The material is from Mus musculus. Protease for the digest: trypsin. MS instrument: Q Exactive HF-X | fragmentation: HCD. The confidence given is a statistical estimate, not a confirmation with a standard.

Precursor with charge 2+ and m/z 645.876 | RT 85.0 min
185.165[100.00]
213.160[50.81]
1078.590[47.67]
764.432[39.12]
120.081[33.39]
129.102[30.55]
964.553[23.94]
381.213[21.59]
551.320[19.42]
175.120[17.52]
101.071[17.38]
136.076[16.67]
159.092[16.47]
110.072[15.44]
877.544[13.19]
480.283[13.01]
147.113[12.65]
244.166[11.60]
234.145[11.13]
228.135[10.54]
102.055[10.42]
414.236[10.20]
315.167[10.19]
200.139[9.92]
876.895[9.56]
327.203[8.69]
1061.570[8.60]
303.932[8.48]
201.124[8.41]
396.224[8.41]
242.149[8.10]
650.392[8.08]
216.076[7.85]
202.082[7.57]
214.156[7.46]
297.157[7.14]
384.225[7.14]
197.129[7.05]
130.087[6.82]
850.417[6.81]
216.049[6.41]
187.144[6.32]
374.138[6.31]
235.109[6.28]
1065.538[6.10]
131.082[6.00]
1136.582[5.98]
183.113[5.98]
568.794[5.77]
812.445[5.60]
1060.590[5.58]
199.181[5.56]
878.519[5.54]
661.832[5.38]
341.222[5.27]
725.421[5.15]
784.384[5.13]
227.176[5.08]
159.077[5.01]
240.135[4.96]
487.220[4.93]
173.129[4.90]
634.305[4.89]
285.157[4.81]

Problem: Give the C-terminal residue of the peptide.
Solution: Lysine (K)

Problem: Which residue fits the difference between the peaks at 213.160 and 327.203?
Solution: The difference is 114.043, which corresponds to asparagine (N), residue mass 114.043.

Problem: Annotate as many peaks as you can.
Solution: 120.081 imm F, 129.102 y1-H2O, 130.087 y1-NH3, 147.113 y1, 173.129 SI-CO internal, 183.113 SI-H2O internal, 185.165 a2, 200.139 LN-CO internal, 201.124 SI internal, 202.082 NS internal, 213.160 b2, 228.135 LN internal, 234.145 y2, 235.109 FS internal, 285.157 NVA internal, 297.157 LNS-H2O internal, 315.167 LNS internal, 327.203 b3, 381.213 y3, 384.225 NVAV internal, 396.224 b4-H2O, 414.236 b4, 480.283 y4, 551.320 y5, 650.392 y6, 764.432 y7, 964.553 y9, 1060.590 y10-H2O, 1061.570 y10-NH3, 1078.590 y10

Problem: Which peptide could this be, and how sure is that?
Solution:
- VLNSINVAVFSK - very high

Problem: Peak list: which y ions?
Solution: y1, y2, y3, y4, y5, y6, y7, y9 and y10.

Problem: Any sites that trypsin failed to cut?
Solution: No.

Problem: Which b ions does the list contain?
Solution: b2, b3 and b4.